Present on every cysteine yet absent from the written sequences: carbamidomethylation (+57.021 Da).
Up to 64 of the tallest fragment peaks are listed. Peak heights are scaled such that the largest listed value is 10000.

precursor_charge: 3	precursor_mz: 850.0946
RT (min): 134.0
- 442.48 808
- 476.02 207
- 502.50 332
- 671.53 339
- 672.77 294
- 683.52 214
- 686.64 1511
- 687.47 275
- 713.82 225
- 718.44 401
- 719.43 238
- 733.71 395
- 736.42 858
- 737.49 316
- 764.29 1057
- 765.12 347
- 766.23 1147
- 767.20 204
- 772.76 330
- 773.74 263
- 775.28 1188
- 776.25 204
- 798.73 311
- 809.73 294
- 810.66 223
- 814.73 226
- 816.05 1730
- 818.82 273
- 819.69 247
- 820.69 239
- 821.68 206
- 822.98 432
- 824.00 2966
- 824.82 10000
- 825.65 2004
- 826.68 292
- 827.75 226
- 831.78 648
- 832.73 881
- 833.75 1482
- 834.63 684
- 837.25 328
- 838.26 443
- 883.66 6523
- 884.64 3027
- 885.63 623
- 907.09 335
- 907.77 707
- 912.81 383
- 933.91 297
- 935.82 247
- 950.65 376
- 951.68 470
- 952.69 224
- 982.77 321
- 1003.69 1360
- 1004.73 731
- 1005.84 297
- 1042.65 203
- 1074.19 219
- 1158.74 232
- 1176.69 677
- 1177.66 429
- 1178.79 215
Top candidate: unassigned

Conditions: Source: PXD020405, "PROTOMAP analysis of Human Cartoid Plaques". Taxonomy: Homo sapiens. The sample: material: carotid atherosclerotic plaque tissue; clinical group: carotid atherosclerosis; method: SDS-PAGE in-gel tryptic digest, label-free LC-MS/MS; fraction: gel band 1. Proteolytic enzyme: trypsin. Fragmented by CID. The fragment scans are low resolution (about ±0.5 m/z).